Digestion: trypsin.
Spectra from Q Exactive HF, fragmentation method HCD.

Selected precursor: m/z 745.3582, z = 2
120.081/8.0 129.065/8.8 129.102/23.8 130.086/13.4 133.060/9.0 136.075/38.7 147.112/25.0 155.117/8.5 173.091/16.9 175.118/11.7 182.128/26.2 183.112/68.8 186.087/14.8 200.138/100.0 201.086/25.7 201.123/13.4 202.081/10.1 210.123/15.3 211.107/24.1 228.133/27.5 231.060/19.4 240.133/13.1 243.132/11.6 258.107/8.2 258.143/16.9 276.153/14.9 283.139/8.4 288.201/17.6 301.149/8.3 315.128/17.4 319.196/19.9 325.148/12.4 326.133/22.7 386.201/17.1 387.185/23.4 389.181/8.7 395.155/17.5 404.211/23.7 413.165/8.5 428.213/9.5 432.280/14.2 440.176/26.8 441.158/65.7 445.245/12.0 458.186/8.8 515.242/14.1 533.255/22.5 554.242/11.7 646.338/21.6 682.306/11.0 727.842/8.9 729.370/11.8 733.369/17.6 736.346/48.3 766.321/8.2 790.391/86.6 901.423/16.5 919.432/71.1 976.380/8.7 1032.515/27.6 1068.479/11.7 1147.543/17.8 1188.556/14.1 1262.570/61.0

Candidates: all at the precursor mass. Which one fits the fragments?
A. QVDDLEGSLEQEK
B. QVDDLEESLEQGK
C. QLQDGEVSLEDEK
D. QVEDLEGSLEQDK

Option A, QVDDLEGSLEQEK.

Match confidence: 90%
Marked peaks:
  147.112 y1
  276.153 y2
  404.211 y3
  533.255 y4
  646.338 y5
  733.369 y6
  790.391 y7
  919.432 y8
  1032.515 y9
  1147.543 y10
  1262.570 y11
  228.133 b2
  458.186 b4
  129.102 y1-H2O
  130.086 y1-NH3
  258.143 y2-H2O
  386.201 y3-H2O
  387.185 y3-NH3
  515.242 y4-H2O
  901.423 y8-H2O
  210.123 b2-H2O
  211.107 b2-NH3
  325.148 b3-H2O
  326.133 b3-NH3
  440.176 b4-H2O
  441.158 b4-NH3
  554.242 b5-NH3
  682.306 b6-H2O
  1068.479 b10-H2O
  200.138 a2
  736.346 prec-H2O++
  183.112 internal-SL-H2O
  201.123 internal-SL
  231.060 internal-DD
  243.132 internal-LE
  258.107 internal-EQ